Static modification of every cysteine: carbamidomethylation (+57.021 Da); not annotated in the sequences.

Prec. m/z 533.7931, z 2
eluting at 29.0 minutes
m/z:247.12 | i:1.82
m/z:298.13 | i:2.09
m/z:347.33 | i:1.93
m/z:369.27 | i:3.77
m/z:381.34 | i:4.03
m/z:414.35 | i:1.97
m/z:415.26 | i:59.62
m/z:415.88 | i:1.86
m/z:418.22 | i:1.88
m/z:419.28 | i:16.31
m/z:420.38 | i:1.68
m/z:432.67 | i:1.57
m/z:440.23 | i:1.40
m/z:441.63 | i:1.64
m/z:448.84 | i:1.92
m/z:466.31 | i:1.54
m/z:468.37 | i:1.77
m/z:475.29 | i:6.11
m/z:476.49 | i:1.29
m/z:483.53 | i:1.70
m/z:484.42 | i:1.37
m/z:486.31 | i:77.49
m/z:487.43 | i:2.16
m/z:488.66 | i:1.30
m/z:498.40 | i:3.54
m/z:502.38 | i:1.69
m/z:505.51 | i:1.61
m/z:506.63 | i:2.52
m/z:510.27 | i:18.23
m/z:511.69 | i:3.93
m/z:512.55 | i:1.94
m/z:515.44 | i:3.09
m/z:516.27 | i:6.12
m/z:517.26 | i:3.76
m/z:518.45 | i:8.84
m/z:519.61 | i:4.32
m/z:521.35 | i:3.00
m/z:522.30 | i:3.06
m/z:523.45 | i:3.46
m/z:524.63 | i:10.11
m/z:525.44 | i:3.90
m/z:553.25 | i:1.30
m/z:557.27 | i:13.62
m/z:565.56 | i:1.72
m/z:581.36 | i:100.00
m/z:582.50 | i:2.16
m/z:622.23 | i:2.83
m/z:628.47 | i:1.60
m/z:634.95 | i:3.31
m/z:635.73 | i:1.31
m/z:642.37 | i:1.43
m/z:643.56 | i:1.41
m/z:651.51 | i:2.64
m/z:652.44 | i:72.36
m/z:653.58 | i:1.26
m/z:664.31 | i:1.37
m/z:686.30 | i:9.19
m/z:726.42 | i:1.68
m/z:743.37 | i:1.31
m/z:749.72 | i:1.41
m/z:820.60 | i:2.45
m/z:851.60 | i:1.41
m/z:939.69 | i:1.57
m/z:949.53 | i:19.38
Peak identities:
y4 415.26
y5 +A 486.31
y6 +A 557.27
y7 +E 686.30
b4 381.34
b5 +E 510.27
b6 +A 581.36
b7 +A 652.44
b9 +PA 820.60
b10 +E 949.53
precursor-18^2 524.63
y5 iso1 487.43
b6 iso1 582.50
b7 iso1 653.58
Best match: LAPVEAAPAEV
Assignment confidence: confident
PTMs: none | Calculated mass: 1065.5706 Da | Matched intensity: 74% | Bond coverage: 6 of 10 | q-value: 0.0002 | Source protein: Hydrophilic compounds import ATP-binding/permease protein BacA (bacA, P9WQI9) | Protein positions: 629-639 | Residues whose order the peaks leave open: L1-V4, P8-A9

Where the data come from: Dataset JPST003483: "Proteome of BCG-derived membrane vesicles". Taxon: Mycobacterium tuberculosis variant bovis BCG. The proteomes of membrane vesicles (extracellular vesicles) from Mycobacterium bovis BCG were compared between two culture conditions: static culture in Sauton's medium, used for vaccine production, and planktonic culture in Mueller-Hinton II broth. Two samples came from each condition. Conditions of this sample: strain: BCG; material: membrane vesicles; extract: SDS-PAGE in-gel tryptic digest. Proteolysis was carried out with trypsin. Mass spectrometer: LTQ Orbitrap Velos Pro. Fragment tolerance: 0.5 m/z.